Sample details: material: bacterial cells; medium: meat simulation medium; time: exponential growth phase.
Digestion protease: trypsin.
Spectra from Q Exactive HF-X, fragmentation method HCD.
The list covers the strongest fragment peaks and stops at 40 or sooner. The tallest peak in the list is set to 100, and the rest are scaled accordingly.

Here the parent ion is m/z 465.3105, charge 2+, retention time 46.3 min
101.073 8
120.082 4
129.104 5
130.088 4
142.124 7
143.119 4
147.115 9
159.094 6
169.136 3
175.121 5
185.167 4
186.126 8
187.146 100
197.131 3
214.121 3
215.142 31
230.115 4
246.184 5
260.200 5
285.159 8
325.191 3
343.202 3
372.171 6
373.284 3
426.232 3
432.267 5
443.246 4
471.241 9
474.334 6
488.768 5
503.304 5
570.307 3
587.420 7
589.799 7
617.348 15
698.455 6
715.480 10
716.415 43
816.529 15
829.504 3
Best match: ITQITILK (near certain, 99%)
Modified residues: none
Formula: C43H80N10O12
Share of listed intensity explained: 58%
Cleavages seen: 7 of 7
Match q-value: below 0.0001
Measured neutral mass: 928.606 Da
Order not fixed by the main ion series: none
Identified fragments: {"Q immonium": 101.073, "y1-H2O+": 129.104, "y1-NH3+": 130.088, "y1+": 147.115, "a2+": 187.146, "b2-H2O+": 197.131, "b2+": 215.142, "int. TQ": 230.115, "y2+": 260.200, "b3-H2O+": 325.191, "b3+": 343.202, "y3+": 373.284, "y4+": 474.334, "y5+": 587.420, "y6-NH3+": 698.455, "y6+": 715.480, "y7+": 816.529}
Likely interfering peptide: TLVNAWVK/2 at m/z 465.78, with y2+ 246.184, y3+ 432.267, y4+ 503.304, y5+ 617.348, y6+ 716.415, y7+ 829.504